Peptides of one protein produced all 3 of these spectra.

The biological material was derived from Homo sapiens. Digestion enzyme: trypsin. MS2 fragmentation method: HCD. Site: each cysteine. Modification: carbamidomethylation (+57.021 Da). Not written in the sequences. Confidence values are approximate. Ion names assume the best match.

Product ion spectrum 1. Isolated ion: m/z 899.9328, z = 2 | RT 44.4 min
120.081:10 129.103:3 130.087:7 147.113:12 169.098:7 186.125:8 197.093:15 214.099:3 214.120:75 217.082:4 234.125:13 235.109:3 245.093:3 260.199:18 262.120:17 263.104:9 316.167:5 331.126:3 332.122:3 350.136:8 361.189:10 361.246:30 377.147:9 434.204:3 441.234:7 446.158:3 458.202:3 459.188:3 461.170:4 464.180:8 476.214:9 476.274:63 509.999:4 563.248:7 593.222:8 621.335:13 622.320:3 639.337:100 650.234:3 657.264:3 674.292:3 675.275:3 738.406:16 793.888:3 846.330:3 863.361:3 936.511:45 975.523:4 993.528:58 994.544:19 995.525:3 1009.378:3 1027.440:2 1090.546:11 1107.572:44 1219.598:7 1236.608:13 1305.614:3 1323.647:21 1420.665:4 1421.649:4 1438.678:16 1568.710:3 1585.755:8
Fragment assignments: 147.11 y1 | 260.20 y2 | 361.25 y3 | 476.27 y4 | 639.34 y5 | 738.41 y6 | 936.51 y8 | 993.53 y9 | 1107.57 y10 | 1236.61 y11 | 1323.65 y12 | 1438.68 y13 | 1585.76 y14 | 214.12 b2 | 361.19 b3 | 476.21 b4 | 563.25 b5 | 863.36 b8 | 129.10 y1-H2O | 130.09 y1-NH3 | 975.52 y9-H2O | 1090.55 y10-NH3 | 1219.60 y11-NH3 | 1420.67 y13-H2O | 1421.65 y13-NH3 | 1568.71 y14-NH3 | 197.09 b2-NH3 | 458.20 b4-H2O | 459.19 b4-NH3 | 846.33 b8-NH3 | 186.13 a2 | 217.08 internal-SE | 234.13 internal-NF-CO | 235.11 internal-FD-CO | 262.12 internal-NF | 263.10 internal-FD | 331.13 internal-SEN | 350.14 internal-FDS | 377.15 internal-NFD | 464.18 internal-NFDS | 120.08 imm F
Ranking:
* VNFDSENGPTVYN(+0.98)TLK: very high, 99%

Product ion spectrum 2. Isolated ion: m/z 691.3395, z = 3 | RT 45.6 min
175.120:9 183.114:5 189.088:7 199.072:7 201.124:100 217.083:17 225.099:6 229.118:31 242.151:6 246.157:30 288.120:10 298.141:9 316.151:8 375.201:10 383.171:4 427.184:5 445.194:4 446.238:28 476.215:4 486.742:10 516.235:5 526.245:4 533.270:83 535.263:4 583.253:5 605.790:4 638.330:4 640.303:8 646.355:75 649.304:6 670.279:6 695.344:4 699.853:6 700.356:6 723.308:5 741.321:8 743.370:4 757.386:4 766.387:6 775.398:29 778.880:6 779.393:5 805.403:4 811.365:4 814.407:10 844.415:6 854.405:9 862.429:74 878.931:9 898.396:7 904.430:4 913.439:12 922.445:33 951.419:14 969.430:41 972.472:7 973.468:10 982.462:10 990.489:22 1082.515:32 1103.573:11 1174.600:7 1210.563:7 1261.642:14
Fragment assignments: 175.12 y1 | 246.16 y2 | 375.20 y3 | 446.24 y4 | 533.27 y5 | 646.36 y6 | 775.40 y7 | 862.43 y8 | 990.49 y9 | 1103.57 y10 | 1174.60 y11 | 1261.64 y12 | 699.85 y13++ | 743.37 y14++ | 814.41 y16++ | 878.93 y17++ | 922.45 y18++ | 229.12 b2 | 316.15 b3 | 445.19 b4 | 516.24 b5 | 811.37 b8 | 898.40 b9 | 969.43 b10 | 1082.52 b11 | 1210.56 b12 | 605.79 b12++ | 649.30 b13++ | 757.39 y7-H2O | 844.42 y8-H2O | 972.47 y9-H2O | 973.47 y9-NH3 | 486.74 y9-H2O++ | 805.40 y16-H2O++ | 913.44 y18-H2O++ | 298.14 b3-H2O | 427.18 b4-H2O | 951.42 b10-H2O | 476.22 b10-H2O++ | 640.30 b13-H2O++ | 201.12 a2 | 189.09 internal-SE-CO | 199.07 internal-SE-H2O | 217.08 internal-SE | 225.10 internal-SH | 242.15 internal-LQ | 288.12 internal-SEA | 383.17 internal-ASHS | 700.36 y13++ iso1
Ranking:
* DLSEAASHSALQSELSAEAR: very high, 99%

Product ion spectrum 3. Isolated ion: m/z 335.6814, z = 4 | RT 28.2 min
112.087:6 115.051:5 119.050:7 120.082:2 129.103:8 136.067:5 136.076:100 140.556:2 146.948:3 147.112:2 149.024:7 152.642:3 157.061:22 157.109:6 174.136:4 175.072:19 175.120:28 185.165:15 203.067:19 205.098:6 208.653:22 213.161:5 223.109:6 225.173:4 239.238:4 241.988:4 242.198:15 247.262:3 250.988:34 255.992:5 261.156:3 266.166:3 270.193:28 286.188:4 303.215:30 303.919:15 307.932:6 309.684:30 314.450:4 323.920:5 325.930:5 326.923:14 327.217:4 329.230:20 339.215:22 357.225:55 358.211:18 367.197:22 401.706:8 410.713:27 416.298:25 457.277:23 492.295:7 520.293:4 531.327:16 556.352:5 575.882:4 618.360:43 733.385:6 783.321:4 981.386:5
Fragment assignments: 175.12 y1 | 303.22 y2 | 416.30 y3 | 208.65 y3++ | 531.33 y4 | 266.17 y4++ | 618.36 y5 | 309.68 y5++ | 733.39 y6 | 367.20 y6++ | 410.71 y7++ | 270.19 b2 | 357.23 b3 | 520.29 b4 | 157.11 y1-H2O | 286.19 y2-NH3 | 401.71 y7-H2O++ | 339.22 b3-H2O | 242.20 a2 | 329.23 a3 | 492.30 a4 | 175.07 internal-SD-CO | 203.07 internal-SD | 112.09 imm R-NH3 | 136.08 imm Y
Ranking:
* RLSYSDSDLKR: very high, 99%

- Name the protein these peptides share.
  Protein tyrosine phosphatase domain-containing protein 1 (PTPDC1, A2A3K4).

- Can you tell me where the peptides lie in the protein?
  RLSYSDSDLKR (390-400), DLSEAASHSALQSELSAEAR (570-589), VNFDSENGPTVYNTLK (717-732).

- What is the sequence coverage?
  47/754 residues (6%).